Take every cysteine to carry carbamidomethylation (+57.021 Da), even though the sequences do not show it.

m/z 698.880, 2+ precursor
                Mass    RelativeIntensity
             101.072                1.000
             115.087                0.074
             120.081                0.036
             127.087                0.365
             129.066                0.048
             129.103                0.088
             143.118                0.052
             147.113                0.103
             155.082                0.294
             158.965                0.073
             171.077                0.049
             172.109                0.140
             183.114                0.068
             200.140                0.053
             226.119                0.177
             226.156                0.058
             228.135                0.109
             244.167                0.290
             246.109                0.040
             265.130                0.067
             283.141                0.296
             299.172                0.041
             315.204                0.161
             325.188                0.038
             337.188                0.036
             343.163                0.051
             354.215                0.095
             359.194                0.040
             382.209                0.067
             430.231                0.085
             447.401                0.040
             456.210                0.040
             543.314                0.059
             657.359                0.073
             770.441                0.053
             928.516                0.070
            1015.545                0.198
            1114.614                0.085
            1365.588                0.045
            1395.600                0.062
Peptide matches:
- GPQVSSALNLDAPK [near certain, 99%]
Monoisotopic mass: 1395.7358 Da
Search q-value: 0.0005
Observed mass: 1395.745 Da
Order not shown by the fragments: G1-P2, S6-A7
What each peak is: 101.07 Imm-Q | 127.09 a2 | 283.14 b3 | 155.08 b2 | 244.17 y2 | 1015.55 y10 | 226.12 internal-PQ | 315.20 y3 | 228.14 internal-QV | 147.11 y1 | 354.22 a4 | 129.10 y1-H2O | 430.23 y4 | 1114.61 y11 | 657.36 y6 | 928.52 y9 | 382.21 b4 | 265.13 b3-H2O | 543.31 y5 | 226.16 y2-H2O | 770.44 y7 | 200.14 internal-QV-CO | 343.16 internal-NLD | 299.17 internal-ALN | 246.11 internal-SSA | 359.19 internal-SSAL | 325.19 internal-PQV

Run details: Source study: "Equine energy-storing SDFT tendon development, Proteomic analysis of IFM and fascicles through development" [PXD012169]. Organism of origin: Equus caballus. Experimental condition: material: superficial digital flexor tendon interfascicular matrix. Protein cleavage by trypsin. Source instrument: Q Exactive.